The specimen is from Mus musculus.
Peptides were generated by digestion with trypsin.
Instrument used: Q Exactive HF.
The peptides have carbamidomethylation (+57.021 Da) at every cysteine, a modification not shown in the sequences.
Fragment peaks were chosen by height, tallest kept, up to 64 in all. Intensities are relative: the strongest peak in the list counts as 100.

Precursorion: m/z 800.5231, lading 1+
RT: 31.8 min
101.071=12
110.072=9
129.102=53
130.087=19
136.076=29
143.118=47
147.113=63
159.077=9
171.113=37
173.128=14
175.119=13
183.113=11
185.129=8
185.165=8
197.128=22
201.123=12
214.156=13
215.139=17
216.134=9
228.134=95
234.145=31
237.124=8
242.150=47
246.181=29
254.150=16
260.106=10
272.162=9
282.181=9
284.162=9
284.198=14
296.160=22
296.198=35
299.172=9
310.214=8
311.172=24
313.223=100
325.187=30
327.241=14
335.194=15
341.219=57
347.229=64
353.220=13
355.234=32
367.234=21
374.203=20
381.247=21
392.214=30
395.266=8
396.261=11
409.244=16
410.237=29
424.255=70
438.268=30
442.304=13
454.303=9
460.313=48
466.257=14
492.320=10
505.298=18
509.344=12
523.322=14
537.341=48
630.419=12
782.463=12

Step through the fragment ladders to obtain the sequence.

At charge 1+, a precursor m/z of 800.5231 gives a neutral mass of 799.516 Da.

y ions: C-terminus first, starting mass water plus a proton (19.018):
y1 147.113: +128.095 = K
y2 246.181: +99.068 = V
y3 347.229: +101.048 = T
y4 460.313: +113.084 = L/I
y6 630.419: +170.106 = a gap that fits A + V, or G + L/I (order open)
Intact peptide (MH+) less the final y ion: 170.10 = a gap that fits A + V, or G + L/I (order open)

b ladder, starting at 1.007 for a proton, read from the N-terminus:
b2 171.113: +170.106 = a gap that fits A + V, or G + L/I (order open)
b3 228.134: +57.021 = G
b4 341.219: +113.085 = L/I
b5 454.303: +113.084 = L/I
From the end of the b ladder to the whole peptide (MH+, less water): 328.21 = an unread stretch

Together the steps give (170.106 Da)GLLTVK, with each open stretch written as its mass. Read L as L or I.

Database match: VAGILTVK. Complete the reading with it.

Gap 170.106 -> VA (170.106)
Peptide mass: 799.517 Da (calculated).

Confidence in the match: near certain
Annotated peaks: a4 313.223 | b3 228.134 | y3 347.229 | y1 147.113 | b4 341.219 | y1-H2O 129.102 | y4 460.313 | b6-H2O 537.341 | int(AGI) 242.150 | a2 143.118 | b2 171.113 | int(AGIL) 355.234 | y2 246.181 | int(GIL) 284.198 | y4-H2O 442.304 | y6 630.419 | b5 454.303